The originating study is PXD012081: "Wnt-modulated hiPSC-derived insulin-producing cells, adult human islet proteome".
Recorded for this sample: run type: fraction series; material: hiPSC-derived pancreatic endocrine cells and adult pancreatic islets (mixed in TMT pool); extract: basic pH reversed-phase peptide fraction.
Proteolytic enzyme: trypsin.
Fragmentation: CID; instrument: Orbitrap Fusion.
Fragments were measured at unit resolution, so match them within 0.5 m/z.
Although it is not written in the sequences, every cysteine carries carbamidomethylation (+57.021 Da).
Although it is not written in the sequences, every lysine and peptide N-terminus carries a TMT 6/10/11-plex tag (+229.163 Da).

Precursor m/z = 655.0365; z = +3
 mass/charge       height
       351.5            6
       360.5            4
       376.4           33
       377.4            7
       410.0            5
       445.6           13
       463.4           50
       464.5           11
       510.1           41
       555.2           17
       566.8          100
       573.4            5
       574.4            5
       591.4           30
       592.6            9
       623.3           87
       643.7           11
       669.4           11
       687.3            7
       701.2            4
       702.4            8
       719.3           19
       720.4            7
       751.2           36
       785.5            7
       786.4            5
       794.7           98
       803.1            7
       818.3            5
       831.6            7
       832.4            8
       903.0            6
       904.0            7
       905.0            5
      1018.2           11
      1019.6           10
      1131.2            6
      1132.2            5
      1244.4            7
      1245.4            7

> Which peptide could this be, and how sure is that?
1. SCVEIAELLQQSK	99%

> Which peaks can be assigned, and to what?
566.8: b8++
794.7: b12++
623.3: b9++
463.4: y2
510.1: b7++
751.2: b11++
376.4: y1
591.4: y3
719.3: y4
445.6: b6++
464.5: y2 M+1
1018.2: b7
592.6: y3 M+1
702.4: y4-NH3
832.4: y5
785.5: b12-H2O++
720.4: y4 M+1
377.4: y1 M+1
818.3: b5
701.2: y4-H2O

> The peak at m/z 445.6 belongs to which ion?
What appears at m/z 445.6 is b6++, namely the first 6 residues (SCVEIA), charge 2+.

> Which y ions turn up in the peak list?
y1, y2, y3, y4 and y5.

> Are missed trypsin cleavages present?
Missed sites: 0.